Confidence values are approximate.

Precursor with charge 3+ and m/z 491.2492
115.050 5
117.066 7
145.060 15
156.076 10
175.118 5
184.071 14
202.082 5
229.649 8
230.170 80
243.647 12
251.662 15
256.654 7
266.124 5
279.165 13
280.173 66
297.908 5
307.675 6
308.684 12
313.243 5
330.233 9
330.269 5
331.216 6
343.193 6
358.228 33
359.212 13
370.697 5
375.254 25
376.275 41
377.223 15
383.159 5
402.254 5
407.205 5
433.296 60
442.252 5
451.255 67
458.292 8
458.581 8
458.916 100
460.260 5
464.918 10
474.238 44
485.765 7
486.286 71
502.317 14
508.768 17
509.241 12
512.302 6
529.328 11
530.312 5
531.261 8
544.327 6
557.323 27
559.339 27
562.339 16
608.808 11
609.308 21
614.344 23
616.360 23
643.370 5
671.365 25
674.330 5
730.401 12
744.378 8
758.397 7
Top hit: [TMT6plex]-QQAGGSGGS[Phospho]GK[TMT6plex] [0.99]
Calculated monoisotopic mass: 1470.7234 Da | Mass error: +1.6 ppm | Source protein: Transmembrane protein (CHLRE_08g358850v5, A0A2K3DGD1) | Species: Chlamydomonas reinhardtii | Precursor neutral mass: 1470.726 Da | Residues whose order the peaks leave open: G7-S9
Fragment annotation: 115.050: int. GG; 117.066: int. GS-CO; 145.060: int. GS; 184.071: int. GGS-H2O; 202.082: int. GGS; 230.170: cleaved tag; 251.662: y3-H3PO4++; 280.173: y4-H3PO4++; 308.684: y5-H3PO4++; 330.233: a1; 358.228: b1; 376.275: y1; 433.296: y2; 458.292: a2; 486.286: b2; 502.317: y3-H3PO4; 508.768: y10-H3PO4++; 529.328: a3; 557.323: b3; 559.339: y4-H3PO4; 614.344: b4; 616.360: y5-H3PO4; 643.370: a5; 671.365: b5; 730.401: a6; 758.397: b6

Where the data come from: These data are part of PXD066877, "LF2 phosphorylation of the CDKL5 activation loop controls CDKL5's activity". Source organism: Chlamydomonas reinhardtii. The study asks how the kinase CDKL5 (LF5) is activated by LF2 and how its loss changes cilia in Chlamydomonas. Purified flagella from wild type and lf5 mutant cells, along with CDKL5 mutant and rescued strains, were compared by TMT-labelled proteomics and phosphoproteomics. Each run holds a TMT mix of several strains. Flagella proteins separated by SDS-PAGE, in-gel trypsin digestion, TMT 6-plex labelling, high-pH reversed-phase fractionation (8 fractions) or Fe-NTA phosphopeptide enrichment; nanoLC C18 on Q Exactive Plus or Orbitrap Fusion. Sample conditions: method: TMT 6-plex, Q Exactive Plus. The sample was digested using trypsin. Dissociation method: HCD.